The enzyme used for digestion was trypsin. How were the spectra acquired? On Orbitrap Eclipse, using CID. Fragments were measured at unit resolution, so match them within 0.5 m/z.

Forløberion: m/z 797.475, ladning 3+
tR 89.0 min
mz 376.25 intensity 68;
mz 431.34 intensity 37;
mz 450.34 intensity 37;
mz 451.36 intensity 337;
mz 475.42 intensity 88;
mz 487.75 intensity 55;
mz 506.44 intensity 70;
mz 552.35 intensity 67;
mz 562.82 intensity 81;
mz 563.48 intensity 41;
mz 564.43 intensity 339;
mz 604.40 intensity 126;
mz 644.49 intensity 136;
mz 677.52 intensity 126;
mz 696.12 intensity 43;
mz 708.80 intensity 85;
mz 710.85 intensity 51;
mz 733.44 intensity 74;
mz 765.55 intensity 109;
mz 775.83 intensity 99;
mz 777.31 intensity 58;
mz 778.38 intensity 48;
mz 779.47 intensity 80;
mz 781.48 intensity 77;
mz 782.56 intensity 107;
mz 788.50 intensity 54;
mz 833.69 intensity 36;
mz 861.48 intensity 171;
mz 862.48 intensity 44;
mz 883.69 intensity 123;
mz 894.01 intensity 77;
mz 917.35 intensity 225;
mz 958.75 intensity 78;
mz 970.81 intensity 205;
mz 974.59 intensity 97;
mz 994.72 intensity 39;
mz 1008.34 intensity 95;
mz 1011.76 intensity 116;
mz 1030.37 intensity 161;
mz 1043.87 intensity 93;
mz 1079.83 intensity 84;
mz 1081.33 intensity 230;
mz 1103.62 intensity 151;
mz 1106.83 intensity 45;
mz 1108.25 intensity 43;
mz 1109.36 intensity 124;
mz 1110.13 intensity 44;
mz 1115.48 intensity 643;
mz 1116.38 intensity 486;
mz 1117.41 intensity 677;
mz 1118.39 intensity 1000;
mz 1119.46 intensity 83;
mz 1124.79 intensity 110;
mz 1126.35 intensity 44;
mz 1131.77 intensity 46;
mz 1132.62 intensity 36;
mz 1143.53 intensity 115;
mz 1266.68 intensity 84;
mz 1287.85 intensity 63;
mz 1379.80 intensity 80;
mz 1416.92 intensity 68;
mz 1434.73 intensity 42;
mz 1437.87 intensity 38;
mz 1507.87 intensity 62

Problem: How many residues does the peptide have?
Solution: The peptide is 12 residues long.

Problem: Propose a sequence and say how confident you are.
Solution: [+304.2071]-AVEEQIEYLQK[+304.2071]K[+304.2071] (confidence 0.99)

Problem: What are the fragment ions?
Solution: 451.36 -> y1, 883.69 -> y2, 1011.76 -> y3, 506.44 -> y3++, 1124.79 -> y4, 1287.85 -> y5, 644.49 -> y5++, 1416.92 -> y6, 708.80 -> y6++, 765.55 -> y7++, 894.01 -> y9++, 958.75 -> y10++, 1008.34 -> y11++, 376.25 -> b1, 475.42 -> b2, 604.40 -> b3, 733.44 -> b4, 861.48 -> b5, 974.59 -> b6, 487.75 -> b6++, 1103.62 -> b7, 552.35 -> b7++, 1266.68 -> b8, 1379.80 -> b9, 1507.87 -> b10, 970.81 -> b11++, 994.72 -> y3-NH3, 1106.83 -> y4-H2O, 862.48 -> b5 M+1

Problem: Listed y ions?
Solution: y1, y2, y3, y4, y5, y6, y7, y9, y10 and y11.